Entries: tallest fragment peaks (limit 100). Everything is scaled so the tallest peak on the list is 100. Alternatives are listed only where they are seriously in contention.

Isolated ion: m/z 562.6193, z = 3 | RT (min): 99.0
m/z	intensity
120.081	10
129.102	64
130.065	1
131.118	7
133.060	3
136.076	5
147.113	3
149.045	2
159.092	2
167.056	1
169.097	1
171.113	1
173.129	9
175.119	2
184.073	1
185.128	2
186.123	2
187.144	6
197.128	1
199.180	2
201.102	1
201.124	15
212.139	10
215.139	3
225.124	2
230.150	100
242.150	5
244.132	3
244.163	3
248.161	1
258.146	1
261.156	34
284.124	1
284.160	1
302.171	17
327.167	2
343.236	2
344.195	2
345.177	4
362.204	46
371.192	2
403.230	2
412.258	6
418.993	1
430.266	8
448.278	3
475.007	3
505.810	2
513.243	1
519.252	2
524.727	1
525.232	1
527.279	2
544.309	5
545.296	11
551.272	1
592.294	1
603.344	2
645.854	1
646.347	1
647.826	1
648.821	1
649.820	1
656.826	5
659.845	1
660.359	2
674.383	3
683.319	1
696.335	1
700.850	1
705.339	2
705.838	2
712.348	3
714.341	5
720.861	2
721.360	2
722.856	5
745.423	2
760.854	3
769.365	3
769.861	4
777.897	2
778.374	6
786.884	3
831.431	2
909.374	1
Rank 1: unknown

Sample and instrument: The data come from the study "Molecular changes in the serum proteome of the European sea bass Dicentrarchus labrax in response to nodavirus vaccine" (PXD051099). Sampled organism(s): Dicentrarchus labrax. Sample details: material: blood serum. For digestion, trypsin was used. The spectra were recorded on Orbitrap Exploris 480.